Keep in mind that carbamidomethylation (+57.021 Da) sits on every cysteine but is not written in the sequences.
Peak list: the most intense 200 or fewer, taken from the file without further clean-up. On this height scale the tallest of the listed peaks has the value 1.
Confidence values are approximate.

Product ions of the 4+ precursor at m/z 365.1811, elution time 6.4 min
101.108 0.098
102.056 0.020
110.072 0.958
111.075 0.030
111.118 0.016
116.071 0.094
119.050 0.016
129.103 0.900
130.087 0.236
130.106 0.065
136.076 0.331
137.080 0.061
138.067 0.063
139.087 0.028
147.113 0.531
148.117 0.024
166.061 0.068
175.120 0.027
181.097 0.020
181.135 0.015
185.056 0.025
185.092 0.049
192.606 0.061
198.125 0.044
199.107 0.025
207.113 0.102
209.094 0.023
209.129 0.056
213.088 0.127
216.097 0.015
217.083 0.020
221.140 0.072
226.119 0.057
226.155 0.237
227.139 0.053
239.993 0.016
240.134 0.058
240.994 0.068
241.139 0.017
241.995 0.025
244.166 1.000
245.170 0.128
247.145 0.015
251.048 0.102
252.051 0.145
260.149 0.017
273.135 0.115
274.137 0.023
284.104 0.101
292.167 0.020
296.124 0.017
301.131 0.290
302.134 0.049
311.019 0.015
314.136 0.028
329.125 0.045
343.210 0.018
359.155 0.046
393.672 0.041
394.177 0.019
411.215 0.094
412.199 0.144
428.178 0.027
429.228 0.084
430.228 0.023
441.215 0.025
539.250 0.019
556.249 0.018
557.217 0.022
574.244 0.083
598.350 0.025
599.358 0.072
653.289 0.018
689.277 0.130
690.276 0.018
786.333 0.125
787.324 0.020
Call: KYHPDTNKDDPK
Posterior probability: 0.90
Formula: C63H96N18O22 | Precursor error: +0.4 ppm | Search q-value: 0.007 | Precursor neutral mass: 1456.695 Da | Residues the ladder does not order: K1-Y2, P4-D5, T6-D10
Labelled peaks: 101.108: a_1; 110.072: imm. H; 111.075: imm. H 13C; 129.103: y_1-H2O; 130.087: y_1-NH3; 130.106: y_1-H2O 13C; 136.076: imm. Y; 137.080: imm. Y 13C; 147.113: y_1; 148.117: y_1 13C; 185.092: PD-CO internal; 213.088: PD internal; 216.097: TN internal; 217.083: DT internal; 226.155: y_2-H2O; 227.139: y_2-NH3; 244.166: y_2; 245.170: y_2 13C; 273.135: y_7+++; 292.167: b_2; 296.124: PDT-H2O internal; 301.131: YH internal; 302.134: YH internal 13C; 314.136: PDT internal; 359.155: KDD internal; 411.215: b_3-H2O; 412.199: b_3-NH3; 428.178: PDTN internal; 429.228: b_3; 430.228: b_3 13C

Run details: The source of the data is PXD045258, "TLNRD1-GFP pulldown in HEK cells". Sample organism: Homo sapiens. Recorded for this sample: strain: HEK293T; material: cell lysate; genotype: transient expression of GFP; treatment: GFP bait (control); medium: DMEM with 10% fetal bovine serum; extract: GFP-Trap pulldown. Digest: trypsin. Mass spectrometer: Orbitrap Fusion Lumos. Fragmentation method: HCD.